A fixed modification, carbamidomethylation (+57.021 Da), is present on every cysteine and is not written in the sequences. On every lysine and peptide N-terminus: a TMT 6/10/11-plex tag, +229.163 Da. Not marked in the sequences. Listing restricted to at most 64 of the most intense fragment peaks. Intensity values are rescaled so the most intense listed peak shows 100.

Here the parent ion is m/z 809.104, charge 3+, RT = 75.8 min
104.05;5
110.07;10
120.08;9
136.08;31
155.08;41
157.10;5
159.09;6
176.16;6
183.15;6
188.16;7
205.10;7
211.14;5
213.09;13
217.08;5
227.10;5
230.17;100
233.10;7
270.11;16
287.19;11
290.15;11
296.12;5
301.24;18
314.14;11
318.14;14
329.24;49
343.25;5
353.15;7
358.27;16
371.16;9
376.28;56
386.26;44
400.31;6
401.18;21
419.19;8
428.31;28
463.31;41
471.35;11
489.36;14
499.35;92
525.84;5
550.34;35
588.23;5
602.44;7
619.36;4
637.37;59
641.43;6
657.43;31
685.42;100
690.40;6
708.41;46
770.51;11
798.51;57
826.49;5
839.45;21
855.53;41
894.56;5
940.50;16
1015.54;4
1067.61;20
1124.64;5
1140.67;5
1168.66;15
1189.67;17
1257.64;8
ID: GVLWIGPDTPGYTMASSSK
Assignment confidence: 0.99
Molecular formula: C104[13C]8H175N23[15N]2O32S | Matched intensity: 79% | Bonds covered: 15 of 18 | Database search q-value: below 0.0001 | Species: Mus musculus
Peaks accounted for:
- 104.05: immonium M
- 136.08: immonium Y
- 155.08: int(GP)
- 159.09: immonium W
- 205.10: int(TM-28)
- 213.09: int(PD)
- 217.08: int(DT)
- 230.17: cleaved tag
- 233.10: int(TM)
- 270.11: int(GPD)
- 287.19: b1
- 296.12: int(PDT-18)
- 314.14: int(PDT)
- 318.14: int(PGY)
- 358.27: a2
- 371.16: int(GPDT)
- 376.28: y1
- 386.26: b2
- 419.19: int(TPGY)
- 463.31: y2
- 471.35: a3
- 499.35: b3
- 550.34: y3
- 619.36: y4-18
- 637.37: y4
- 657.43: a4
- 685.42: b4
- 690.40: y5-18
- 708.41: y5
- 770.51: a5
- 798.51: b5
- 839.45: y6
- 855.53: b6
- 940.50: y7
- 1067.61: b8
- 1140.67: a9
- 1168.66: b9
- 1257.64: y10

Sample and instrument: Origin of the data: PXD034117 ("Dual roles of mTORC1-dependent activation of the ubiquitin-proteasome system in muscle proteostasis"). The biological material was derived from Mus musculus. Sample details: material: skeletal muscle. Proteins were proteolysed with trypsin. MS instrument: Q Exactive HF.